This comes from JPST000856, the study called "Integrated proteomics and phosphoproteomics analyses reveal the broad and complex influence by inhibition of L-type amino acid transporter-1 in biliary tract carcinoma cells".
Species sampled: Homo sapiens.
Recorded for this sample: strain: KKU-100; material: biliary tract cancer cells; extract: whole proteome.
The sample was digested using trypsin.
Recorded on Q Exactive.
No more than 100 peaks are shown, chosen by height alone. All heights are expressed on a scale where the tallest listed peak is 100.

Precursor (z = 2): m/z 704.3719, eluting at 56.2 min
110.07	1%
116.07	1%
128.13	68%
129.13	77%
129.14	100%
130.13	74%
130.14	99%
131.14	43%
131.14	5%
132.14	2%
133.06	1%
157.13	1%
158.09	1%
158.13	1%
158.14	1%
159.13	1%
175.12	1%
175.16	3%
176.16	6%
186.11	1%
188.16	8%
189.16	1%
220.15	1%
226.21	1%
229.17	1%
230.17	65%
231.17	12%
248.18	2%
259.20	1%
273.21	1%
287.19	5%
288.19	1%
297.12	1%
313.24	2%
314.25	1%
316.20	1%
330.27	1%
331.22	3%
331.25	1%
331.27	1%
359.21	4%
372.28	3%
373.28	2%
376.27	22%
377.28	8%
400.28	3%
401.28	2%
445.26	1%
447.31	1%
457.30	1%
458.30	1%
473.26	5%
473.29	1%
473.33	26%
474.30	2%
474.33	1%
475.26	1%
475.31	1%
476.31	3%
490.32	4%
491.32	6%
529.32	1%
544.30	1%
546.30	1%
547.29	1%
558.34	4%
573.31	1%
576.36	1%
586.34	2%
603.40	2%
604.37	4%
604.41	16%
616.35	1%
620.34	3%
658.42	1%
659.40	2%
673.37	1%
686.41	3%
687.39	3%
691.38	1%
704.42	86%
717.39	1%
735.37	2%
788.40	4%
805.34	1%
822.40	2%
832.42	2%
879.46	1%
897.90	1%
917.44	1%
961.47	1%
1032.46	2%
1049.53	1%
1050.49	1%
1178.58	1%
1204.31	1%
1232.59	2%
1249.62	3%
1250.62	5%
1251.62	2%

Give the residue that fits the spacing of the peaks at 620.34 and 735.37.
gap=115.03; residue=aspartate (D); residue mass=115.03

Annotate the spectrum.
- y1 +K(+229.16), 376.27
- y3 +ED, 620.34
- y4 +D, 735.37
- y5 +S, 822.40
- y7 +NL, 1049.53
- b1 +(+229.16)-E, 359.21
- b2 +N, 473.26
- b3 +L, 586.34
- b4 +S, 673.37
- b5 +D, 788.40
- b6 +E, 917.44
- b7 +D, 1032.46
- y2-H2O, 473.29
- a1, 331.22
- a2, 445.26
- a3, 558.34
- whole tag, 230.17
- reporter ion, 128.13
- reporter ion, 129.13
- reporter ion, 129.14
- reporter ion, 130.13
- reporter ion, 130.14
- reporter ion, 131.14
- reporter ion, 131.14
- reporter ion isotope, 132.14
- whole tag isotope, 231.17
- y1 isotope, 377.28

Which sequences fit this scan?
(+229.16)-ENLSDEDK(+229.16) (0.99)

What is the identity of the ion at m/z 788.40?
The ion b5 gives the peak at m/z 788.40; it corresponds to the first 5 residues (ENLSD), charge 1+.

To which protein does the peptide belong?
Plastin-1 (PLS1, Q14651), residues 573 to 580.

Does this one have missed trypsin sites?
None present.